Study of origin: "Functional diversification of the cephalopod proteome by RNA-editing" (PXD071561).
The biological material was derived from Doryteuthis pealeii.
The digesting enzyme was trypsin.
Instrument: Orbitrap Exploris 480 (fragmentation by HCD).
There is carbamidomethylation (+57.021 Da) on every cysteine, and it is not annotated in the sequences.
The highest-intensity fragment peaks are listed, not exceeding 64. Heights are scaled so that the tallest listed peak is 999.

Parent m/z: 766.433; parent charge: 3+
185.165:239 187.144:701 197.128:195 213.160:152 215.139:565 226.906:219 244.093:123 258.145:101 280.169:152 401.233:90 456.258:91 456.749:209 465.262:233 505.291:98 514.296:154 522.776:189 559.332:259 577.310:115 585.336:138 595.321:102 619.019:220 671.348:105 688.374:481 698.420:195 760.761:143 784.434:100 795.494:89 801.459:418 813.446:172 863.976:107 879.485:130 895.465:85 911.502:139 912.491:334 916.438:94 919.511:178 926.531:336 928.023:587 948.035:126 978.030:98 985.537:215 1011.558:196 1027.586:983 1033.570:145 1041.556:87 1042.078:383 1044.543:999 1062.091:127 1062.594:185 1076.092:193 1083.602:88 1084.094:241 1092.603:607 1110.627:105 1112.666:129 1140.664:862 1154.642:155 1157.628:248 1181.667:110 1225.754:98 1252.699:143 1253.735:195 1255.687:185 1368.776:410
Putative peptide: ITLDVRVTELIDQLERQQK (0.99)
Modifications: none
Calculated monoisotopic mass: 2296.2751 Da
Bonds covered: 14 of 18
Precursor neutral mass: 2296.277 Da
Residues the ladder does not order: V5-R6, V7-E9
Identified fragments: 1044.543 = y8 | 1027.586 = b9 | 1140.664 = b10 | 187.144 = a2 | 1092.603 = y18^2 | 928.023 = y15^2 | 215.139 = b2 | 688.374 = y5 | 801.459 = y6 | 1368.776 = b12 | 1042.078 = y17^2 | 912.491 = y7-NH3 | 559.332 = y4 | 1157.628 = y9 | 1084.094 = y18-NH3^2 | 465.262 = y7^2 | 985.537 = y16^2 | 456.749 = y7-NH3^2 | 197.128 = b2-H2O | 698.420 = b6 | 1076.092 = b18^2 | 522.776 = y8^2 | 919.511 = y15-NH3^2 | 514.296 = b9^2 | 280.169 = y4^2 | 1033.570 = y17-NH3^2 | 1252.699 = y10-H2O | 760.761 = p-NH3^3 | 911.502 = y7-H2O | 1112.666 = a10 | 948.035 = b16^2 | 244.093 = internal DQ | 671.348 = y5-NH3 | 258.145 = y2-NH3 | 784.434 = y6-NH3 | 505.291 = b9-H2O^2 | 456.258 = y7-H2O^2 | 401.233 = y6^2 | 1083.602 = y18-H2O^2